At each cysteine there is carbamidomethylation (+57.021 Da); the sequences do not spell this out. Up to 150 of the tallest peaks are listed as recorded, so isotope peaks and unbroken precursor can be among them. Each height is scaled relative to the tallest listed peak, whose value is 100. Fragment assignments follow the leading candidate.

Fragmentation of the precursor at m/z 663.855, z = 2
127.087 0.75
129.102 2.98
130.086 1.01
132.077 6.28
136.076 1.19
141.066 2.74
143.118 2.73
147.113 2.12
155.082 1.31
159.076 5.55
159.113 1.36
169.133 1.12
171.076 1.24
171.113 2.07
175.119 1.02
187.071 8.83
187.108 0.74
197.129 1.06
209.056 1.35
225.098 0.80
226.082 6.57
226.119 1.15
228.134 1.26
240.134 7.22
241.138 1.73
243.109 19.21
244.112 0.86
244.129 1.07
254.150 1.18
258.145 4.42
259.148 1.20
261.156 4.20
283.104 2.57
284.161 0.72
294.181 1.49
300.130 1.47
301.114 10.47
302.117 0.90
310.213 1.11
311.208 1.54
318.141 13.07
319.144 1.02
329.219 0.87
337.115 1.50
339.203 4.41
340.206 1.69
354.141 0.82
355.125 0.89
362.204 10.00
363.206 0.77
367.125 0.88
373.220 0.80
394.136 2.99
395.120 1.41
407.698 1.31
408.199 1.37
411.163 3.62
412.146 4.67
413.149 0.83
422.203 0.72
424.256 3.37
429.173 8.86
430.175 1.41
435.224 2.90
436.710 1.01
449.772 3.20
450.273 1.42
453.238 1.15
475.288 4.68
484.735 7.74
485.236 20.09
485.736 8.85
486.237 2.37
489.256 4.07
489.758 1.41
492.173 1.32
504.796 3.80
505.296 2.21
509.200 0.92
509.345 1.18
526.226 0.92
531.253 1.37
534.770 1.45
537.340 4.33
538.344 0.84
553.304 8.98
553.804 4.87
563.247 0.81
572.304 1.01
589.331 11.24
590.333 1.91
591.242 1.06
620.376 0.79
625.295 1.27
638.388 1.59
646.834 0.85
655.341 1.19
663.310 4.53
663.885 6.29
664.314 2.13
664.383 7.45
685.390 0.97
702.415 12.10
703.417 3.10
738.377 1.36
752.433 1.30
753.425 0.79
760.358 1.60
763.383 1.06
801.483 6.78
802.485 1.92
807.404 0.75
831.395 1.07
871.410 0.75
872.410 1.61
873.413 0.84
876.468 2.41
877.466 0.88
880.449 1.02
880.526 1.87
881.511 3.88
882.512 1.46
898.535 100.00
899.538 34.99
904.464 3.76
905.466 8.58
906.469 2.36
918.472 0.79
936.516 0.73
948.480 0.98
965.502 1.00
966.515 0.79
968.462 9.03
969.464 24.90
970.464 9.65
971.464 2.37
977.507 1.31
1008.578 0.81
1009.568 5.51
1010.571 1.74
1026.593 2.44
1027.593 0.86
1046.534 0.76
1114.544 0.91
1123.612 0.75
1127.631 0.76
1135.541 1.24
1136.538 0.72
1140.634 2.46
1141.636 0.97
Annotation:
y1 +K: 147.113
y2 +N: 261.156
y3 +T: 362.204
y4 +I: 475.288
y5 +N: 589.331
y6 +L: 702.415
y7 +V: 801.483
y8 +P: 898.535
y8++: 449.772
y9 +Q: 1026.593
y10 +N: 1140.634
b2 +GQ[+0.9840]: 187.071
b3 +N: 301.114
b4 +Q: 429.173
b5 +P: 526.226
b6 +V: 625.295
b7 +L: 738.377
b9 +NI: 965.502
y1-H2O: 129.102
y1-NH3: 130.086
y2-NH3: 244.129
y5-NH3: 572.304
y6-NH3: 685.390
y8-H2O: 880.526
y8-NH3: 881.511
y9-H2O: 1008.578
y9-NH3: 1009.568
y9-H2O++: 504.796
y10-NH3: 1123.612
b3-H2O: 283.104
b4-H2O: 411.163
b4-NH3: 412.146
b5-NH3: 509.200
b9-NH3: 948.480
a2: 159.076
prec-NH3++: 655.341
internal-PV-CO: 169.133
internal-PV: 197.129
internal-QP: 226.119
internal-LN: 228.134
internal-NQ: 243.109
internal-PVL: 310.213
internal-PVLN: 424.256
internal-PVLNI: 537.340
internal-PVLNIT: 638.388
internal-NQ isotope: 244.112
b3 isotope: 302.117
y3 isotope: 363.206
b4-NH3 isotope: 413.149
b4 isotope: 430.175
y8++ isotope: 450.273
y9-H2O++ isotope: 505.296
internal-PVLNI isotope: 538.344
y5 isotope: 590.333
y6 isotope: 703.417
y7 isotope: 802.485
y8-NH3 isotope: 882.512
y8 isotope: 899.538
y9-NH3 isotope: 1010.571
y9 isotope: 1027.593
y10 isotope: 1141.636
Putative peptide: GQ[+0.9840]NQPVLNITNK [almost certain, 98%]
Mods: deamidation on Q2 | Elemental formula: C56H95N17O20 | Protein: Carbamoyl-phosphate synthase [ammonia], mitochondrial (CPS1, P31327) | Stretches of unproven order: G1-Q2

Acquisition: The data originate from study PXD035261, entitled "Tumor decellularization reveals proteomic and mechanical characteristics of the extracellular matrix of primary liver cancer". Species: Homo sapiens. The study characterizes the extracellular matrix of primary liver cancers (hepatocellular carcinoma and cholangiocarcinoma) by decellularizing tumor and adjacent liver tissue and profiling the matrix proteome, alongside mechanical testing. Tumor and adjacent non-tumor matrix scaffolds from patients were analyzed by label-free proteomics, some with repeat injections. Peptides were produced with trypsin as the protease. How were the spectra acquired? On Orbitrap Fusion Lumos, using HCD.